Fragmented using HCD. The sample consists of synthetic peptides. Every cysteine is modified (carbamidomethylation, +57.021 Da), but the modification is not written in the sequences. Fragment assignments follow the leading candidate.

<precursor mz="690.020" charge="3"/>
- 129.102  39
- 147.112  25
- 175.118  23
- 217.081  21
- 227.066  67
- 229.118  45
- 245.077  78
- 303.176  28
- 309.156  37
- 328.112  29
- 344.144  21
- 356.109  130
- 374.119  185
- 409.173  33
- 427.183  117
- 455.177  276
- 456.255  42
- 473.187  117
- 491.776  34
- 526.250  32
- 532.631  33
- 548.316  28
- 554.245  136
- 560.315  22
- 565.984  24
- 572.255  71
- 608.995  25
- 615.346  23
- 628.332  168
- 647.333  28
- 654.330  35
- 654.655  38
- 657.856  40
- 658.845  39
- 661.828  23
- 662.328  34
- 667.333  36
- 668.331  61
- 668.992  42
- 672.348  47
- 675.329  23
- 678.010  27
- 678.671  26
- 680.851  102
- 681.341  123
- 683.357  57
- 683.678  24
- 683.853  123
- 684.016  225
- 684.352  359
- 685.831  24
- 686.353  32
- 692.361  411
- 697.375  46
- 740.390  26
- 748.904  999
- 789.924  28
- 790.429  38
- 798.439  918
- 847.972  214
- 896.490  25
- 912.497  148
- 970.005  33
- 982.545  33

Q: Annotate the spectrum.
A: 175.118 [y1 +R] | 303.176 [y2 +Q] | 560.315 [y4 +KE] | 697.375 [y5 +H] | 456.255 [y7^2 +TI] | 982.545 [y8 +A] | 491.776 [y8^2] | 548.316 [y9^2 +I] | 628.332 [y10^2 +C] | 692.361 [y11^2 +Q] | 748.904 [y12^2 +L] | 798.439 [y13^2 +V] | 847.972 [y14^2 +V] | 912.497 [y15^2 +E] | 970.005 [y16^2 +D] | 245.077 [b2 +ED] | 374.119 [b3 +E] | 473.187 [b4 +V] | 572.255 [b5 +V] | 683.357 [y11-H2O^2] | 683.853 [y11-NH3^2] | 740.390 [y12-NH3^2] | 789.924 [y13-NH3^2] | 227.066 [b2-H2O] | 356.109 [b3-H2O] | 455.177 [b4-H2O] | 554.245 [b5-H2O] | 667.333 [b6-H2O] | 217.081 [a2] | 684.016 [precursor-H2O^3] | 684.352 [precursor-NH3^3] | 229.118 [EV internal] | 344.144 [DEV internal] | 790.429 [y13-NH3^2 isotope]

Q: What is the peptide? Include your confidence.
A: {"EDEVVLQCIATIHKEQR": "99%"}